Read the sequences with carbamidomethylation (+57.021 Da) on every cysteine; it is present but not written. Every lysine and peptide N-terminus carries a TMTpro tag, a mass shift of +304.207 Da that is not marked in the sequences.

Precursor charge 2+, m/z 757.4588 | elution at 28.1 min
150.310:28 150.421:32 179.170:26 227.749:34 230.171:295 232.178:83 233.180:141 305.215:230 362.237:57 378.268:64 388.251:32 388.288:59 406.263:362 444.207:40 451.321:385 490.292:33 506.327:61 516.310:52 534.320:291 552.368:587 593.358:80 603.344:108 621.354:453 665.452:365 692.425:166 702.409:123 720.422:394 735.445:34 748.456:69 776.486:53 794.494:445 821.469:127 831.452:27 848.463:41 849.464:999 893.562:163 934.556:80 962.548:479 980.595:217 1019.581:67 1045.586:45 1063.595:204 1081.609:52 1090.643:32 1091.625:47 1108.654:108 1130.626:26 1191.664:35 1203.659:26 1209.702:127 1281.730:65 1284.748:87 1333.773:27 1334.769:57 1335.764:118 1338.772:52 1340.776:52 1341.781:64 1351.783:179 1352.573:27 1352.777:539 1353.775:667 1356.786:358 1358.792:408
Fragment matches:
y(1) 451.321
y(2) 552.368
y(3) 665.452
y(4) 794.494
y(5) 893.562
y(6) 980.595
y(7) 1108.654
b(1) 406.263
b(2) 534.320
b(3) 621.354
b(4) 720.422
b(5) 849.464
b(6) 962.548
b(7) 1063.595
y(4)-H2O 776.486
y(7)-H2O 1090.643
y(7)-NH3 1091.625
b(2)-H2O 516.310
b(3)-H2O 603.344
b(4)-H2O 702.409
b(5)-H2O 831.452
b(7)-H2O 1045.586
a(1) 378.268
a(2) 506.327
a(3) 593.358
a(4) 692.425
a(5) 821.469
a(6) 934.556
parent-H2O++ 748.456
int(QSVE) 444.207
cleaved tag 305.215
Leading candidate: TQSVEITK, firm
Modifications: only the fixed ones
Bonds covered: 7 of 7
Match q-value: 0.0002
Observed mass: 1512.903 Da
Residues the ladder does not order: none

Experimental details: Sample origin: Homo sapiens. The sample: material: cells. Peptides were produced with trypsin as the protease. Fragmentation = HCD.